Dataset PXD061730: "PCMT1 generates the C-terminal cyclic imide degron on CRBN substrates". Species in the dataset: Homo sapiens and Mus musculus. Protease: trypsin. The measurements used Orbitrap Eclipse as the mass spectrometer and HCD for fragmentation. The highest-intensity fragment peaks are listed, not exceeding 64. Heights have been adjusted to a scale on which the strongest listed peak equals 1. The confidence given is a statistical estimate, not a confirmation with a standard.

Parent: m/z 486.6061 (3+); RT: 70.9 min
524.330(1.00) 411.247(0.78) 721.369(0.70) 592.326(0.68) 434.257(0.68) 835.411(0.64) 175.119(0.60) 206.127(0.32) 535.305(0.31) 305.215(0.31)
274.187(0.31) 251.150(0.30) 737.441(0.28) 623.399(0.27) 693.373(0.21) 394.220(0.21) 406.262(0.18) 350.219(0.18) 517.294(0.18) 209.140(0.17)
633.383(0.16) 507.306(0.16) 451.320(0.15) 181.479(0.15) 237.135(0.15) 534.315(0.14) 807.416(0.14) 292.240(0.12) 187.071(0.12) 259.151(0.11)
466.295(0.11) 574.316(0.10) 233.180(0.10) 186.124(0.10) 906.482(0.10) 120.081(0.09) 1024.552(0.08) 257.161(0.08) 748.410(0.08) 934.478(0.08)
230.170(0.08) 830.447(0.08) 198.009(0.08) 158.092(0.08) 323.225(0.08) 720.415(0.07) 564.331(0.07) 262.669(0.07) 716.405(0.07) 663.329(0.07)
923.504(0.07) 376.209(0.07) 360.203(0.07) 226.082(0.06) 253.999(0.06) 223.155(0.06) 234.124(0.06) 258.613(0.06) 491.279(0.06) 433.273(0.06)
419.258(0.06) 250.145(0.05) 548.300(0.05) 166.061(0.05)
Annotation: 175.119 -> y1 | 274.187 -> y2 | 411.247 -> y3 | 206.127 -> y3²⁺ | 524.330 -> y4 | 262.669 -> y4²⁺ | 623.399 -> y5 | 737.441 -> y6 | 923.504 -> y8 | 1024.552 -> y9 | 434.257 -> b1 | 535.305 -> b2 | 592.326 -> b3 | 721.369 -> b4 | 835.411 -> b5 | 934.478 -> b6 | 158.092 -> y1-NH3 | 257.161 -> y2-NH3 | 394.220 -> y3-NH3 | 720.415 -> y6-NH3 | 906.482 -> y8-NH3 | 517.294 -> b2-H2O | 574.316 -> b3-H2O | 406.262 -> a1 | 507.306 -> a2 | 564.331 -> a3 | 693.373 -> a4 | 807.416 -> a5 | 187.071 -> GE internal | 209.140 -> HV-CO internal | 223.155 -> LH-CO internal | 237.135 -> HV internal | 251.150 -> LH internal | 350.219 -> VLH internal | 305.215 -> cleaved tag
Interpretation: [+304.2071]-ETGENVLHVR
Estimated probability: 0.99
Formula: C56[13C]7H105N17[15N]2O20; Theoretical neutral mass: 1456.7959 Da; Precursor mass error: +0.4 ppm; Explained intensity: 80%; Backbone bonds with an ion: 9 of 9; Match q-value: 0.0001; Neutral mass: 1456.796 Da